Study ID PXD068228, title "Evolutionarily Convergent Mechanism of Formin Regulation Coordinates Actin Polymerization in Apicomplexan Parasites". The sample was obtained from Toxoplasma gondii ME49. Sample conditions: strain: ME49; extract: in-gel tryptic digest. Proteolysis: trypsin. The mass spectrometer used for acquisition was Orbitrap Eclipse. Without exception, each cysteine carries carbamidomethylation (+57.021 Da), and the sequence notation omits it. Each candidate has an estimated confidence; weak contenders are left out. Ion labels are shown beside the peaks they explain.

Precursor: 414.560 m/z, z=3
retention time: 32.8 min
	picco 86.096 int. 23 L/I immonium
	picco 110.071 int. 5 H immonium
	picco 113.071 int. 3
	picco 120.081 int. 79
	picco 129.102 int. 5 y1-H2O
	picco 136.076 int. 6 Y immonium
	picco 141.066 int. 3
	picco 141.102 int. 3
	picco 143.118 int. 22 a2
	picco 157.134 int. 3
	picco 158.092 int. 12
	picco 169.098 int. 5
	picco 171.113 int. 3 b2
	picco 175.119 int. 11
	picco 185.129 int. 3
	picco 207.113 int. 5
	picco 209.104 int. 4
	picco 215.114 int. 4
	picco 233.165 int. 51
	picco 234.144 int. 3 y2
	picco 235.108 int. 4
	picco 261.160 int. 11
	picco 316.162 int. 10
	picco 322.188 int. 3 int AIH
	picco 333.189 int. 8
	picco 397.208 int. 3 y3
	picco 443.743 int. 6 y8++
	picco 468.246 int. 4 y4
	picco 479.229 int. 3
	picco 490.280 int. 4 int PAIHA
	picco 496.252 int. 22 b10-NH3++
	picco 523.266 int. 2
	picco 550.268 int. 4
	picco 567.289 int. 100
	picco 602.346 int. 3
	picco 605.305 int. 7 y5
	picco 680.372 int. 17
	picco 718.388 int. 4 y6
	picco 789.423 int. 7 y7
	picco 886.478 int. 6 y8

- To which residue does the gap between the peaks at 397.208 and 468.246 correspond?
  The gap equals 71.038 and corresponds to alanine (A), which has a residue mass of 71.037.

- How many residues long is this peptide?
  12 amino acid residues.

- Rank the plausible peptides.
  {"GLNAPAIHAYSK": 0.99}

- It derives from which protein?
  non-specific serine/threonine protein kinase (TGME49_313180, S8GC60), residues 666 to 677.

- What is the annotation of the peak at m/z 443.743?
  The ion y8++ gives the peak at m/z 443.743; it corresponds to the last 8 residues (PAIHAYSK), charge 2+.